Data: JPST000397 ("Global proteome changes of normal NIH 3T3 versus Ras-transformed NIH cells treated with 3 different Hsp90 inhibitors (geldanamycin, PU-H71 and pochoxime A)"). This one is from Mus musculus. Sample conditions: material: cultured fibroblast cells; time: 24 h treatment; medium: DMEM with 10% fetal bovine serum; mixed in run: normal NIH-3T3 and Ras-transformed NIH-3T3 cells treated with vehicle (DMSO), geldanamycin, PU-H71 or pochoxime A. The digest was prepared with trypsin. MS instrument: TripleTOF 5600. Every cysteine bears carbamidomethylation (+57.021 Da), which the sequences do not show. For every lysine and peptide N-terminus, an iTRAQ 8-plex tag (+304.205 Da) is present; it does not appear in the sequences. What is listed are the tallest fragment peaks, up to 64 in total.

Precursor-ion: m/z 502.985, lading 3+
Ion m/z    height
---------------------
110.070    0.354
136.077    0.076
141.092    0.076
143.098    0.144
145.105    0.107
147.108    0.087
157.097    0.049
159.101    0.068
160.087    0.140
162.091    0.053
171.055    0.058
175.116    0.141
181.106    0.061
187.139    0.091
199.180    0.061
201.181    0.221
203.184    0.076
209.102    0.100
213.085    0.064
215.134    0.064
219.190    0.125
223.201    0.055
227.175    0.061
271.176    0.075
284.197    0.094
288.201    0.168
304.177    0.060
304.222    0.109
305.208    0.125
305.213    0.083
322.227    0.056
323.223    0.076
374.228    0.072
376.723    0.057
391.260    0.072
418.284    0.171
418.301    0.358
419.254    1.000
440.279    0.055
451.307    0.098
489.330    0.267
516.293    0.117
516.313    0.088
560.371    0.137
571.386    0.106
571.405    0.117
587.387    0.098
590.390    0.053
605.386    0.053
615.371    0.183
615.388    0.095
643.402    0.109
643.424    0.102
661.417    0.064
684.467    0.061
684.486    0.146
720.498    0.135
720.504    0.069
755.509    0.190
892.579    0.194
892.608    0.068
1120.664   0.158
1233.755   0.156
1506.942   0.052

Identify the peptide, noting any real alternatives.
NPVHAIGLLIR
Certainty: high, 99%

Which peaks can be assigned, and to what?
175.12 y1
288.20 y2
571.39 y5
684.49 y6
755.51 y7
892.58 y8
419.25 b1
516.31 b2
615.37 b3
376.72 b4++
271.18 y2-NH3
391.26 a1
587.39 a3
1506.94 parent
284.20 internal IGL
110.07 imm H
305.21 tag ion

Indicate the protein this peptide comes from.
Nuclear pore complex protein Nup160 (Nup160, Q9Z0W3), residues 633 to 643.

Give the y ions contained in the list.
y1, y2, y5, y6, y7 and y8.

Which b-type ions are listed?
b1, b2, b3 and b4.